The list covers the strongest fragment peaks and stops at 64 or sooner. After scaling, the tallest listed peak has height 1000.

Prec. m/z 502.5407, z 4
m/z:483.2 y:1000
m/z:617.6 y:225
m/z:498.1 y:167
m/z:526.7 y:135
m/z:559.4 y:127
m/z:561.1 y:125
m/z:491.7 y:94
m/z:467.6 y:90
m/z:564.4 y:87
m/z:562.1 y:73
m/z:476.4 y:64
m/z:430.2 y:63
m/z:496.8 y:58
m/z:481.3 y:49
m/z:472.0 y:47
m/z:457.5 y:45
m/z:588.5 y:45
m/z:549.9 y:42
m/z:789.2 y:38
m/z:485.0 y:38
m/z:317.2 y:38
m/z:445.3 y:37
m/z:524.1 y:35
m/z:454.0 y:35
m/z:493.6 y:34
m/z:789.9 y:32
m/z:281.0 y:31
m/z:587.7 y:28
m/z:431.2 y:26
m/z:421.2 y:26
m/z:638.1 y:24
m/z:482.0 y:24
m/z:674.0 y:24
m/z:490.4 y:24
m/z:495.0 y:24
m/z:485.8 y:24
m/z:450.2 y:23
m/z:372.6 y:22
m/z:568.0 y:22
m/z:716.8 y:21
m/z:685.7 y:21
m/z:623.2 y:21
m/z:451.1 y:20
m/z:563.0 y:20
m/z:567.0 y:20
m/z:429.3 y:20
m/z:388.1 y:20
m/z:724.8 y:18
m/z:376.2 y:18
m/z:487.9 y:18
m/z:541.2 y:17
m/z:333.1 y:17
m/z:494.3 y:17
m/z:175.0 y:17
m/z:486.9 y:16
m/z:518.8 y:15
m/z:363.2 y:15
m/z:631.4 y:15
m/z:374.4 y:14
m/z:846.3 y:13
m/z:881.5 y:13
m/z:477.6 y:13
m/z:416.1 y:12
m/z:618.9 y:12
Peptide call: (tmt)-SK(tmt)RPTSFADELAAR (confidence 99%)
Mods: a TMT 6/10/11-plex tag on the N-terminus and a TMT 6/10/11-plex tag on K2
Error: +1.1 ppm
Backbone bonds with an ion: 3 of 13
Order not fixed by the main ion series: S1-T5, S6-D9, L11-R14
Peak identities: 430.2 is y4 | 490.4 is y9 2+ | 498.1 is parent-H2O 4+ | 526.7 is b10 3+ | 559.4 is y5 | 564.4 is y13 3+ or b11 3+

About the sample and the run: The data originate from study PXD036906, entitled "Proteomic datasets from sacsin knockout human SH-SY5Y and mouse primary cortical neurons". Sample from Mus musculus. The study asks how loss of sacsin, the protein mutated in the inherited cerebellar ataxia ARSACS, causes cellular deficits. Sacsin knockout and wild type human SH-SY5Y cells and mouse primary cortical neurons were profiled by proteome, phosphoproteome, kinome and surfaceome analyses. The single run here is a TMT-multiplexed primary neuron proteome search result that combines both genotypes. Digested with trypsin. Ion dissociation was performed by CID. Fragment masses are of low resolution, good to about 0.5 m/z.